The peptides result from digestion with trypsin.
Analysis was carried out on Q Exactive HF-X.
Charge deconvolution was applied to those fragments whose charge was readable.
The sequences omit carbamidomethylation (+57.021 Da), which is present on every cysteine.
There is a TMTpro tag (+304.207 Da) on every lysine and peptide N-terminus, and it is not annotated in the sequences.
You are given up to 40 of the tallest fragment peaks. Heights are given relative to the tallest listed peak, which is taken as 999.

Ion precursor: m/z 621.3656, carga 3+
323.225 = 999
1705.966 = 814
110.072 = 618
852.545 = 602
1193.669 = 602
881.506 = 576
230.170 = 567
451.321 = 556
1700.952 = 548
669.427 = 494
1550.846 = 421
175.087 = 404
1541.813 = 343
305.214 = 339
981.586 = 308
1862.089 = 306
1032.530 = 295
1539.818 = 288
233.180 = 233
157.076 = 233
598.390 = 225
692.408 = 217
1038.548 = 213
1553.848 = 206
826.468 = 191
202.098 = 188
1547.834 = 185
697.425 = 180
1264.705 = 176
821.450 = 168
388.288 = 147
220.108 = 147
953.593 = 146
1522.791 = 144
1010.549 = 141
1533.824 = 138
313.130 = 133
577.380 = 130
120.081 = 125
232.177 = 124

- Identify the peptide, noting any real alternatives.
  KDEPDAFK [firm, 99%]

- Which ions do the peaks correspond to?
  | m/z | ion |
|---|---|
| 120.081 | imm(F) |
| 305.214 | whole tag |
| 451.321 | y1 |
| 598.390 | y2 |
| 669.427 | y3 |
| 852.545 | b2 |
| 881.506 | y5 |
| 953.593 | a3 |
| 981.586 | b3 |
| 1010.549 | y6 |
| 1193.669 | b5 |
| 1264.705 | b6 |
| 1862.089 | precursor |

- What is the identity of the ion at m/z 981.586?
  The signal at m/z 981.586 corresponds to b3, namely the first 3 residues (KDE), charge 1+.